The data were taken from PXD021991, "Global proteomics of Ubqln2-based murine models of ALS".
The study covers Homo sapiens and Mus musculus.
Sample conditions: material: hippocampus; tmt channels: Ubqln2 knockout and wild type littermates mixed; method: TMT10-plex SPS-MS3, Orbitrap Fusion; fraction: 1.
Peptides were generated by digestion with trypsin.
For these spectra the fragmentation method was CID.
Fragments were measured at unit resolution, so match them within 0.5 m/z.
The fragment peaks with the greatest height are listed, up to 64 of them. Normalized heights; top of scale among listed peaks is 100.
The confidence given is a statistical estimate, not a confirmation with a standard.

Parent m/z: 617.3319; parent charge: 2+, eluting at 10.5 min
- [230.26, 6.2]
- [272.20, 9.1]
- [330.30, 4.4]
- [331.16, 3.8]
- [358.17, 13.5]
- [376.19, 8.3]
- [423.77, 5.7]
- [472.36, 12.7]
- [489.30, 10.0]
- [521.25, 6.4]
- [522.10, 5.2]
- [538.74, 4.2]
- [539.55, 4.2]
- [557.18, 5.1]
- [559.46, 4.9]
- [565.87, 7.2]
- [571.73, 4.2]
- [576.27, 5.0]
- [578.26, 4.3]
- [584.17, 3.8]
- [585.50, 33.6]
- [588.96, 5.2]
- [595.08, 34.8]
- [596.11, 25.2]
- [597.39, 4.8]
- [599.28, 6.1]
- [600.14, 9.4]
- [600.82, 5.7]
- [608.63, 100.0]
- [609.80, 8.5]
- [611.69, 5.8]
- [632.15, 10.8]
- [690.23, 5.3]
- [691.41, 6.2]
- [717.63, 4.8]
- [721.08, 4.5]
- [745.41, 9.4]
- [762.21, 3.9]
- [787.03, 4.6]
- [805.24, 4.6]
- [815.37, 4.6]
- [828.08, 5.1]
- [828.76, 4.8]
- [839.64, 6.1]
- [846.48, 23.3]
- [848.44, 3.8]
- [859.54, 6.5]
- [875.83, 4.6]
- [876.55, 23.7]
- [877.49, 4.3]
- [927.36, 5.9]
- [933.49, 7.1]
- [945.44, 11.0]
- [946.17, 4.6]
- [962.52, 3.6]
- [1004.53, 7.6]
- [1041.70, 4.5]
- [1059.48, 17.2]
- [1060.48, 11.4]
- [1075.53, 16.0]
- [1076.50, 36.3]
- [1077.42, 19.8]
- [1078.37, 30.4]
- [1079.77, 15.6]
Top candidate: (tmt)-QNC(cam)LTVNR - 99%
Mods: a TMT 6/10/11-plex tag on the N-terminus and carbamidomethylation on C3
Calculated mass: 1232.6498 Da
Precursor mass error: -0.5 ppm
Matched intensity: 38%
Backbone bonds with an ion: 7 of 7
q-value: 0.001
Order taken from the database: none
Peak annotations: y2-NH3 272.20 | a1 330.30 | b1 358.17 | b2 472.36 | y4 489.30 | p-H2O(2+) 608.63 | b3 632.15 | b4 745.41 | b5 846.48 | y7 876.55 | y7 isotope 877.49 | b6 945.44 | b7-H2O 1041.70 | b7 1059.48 | b7 isotope 1060.48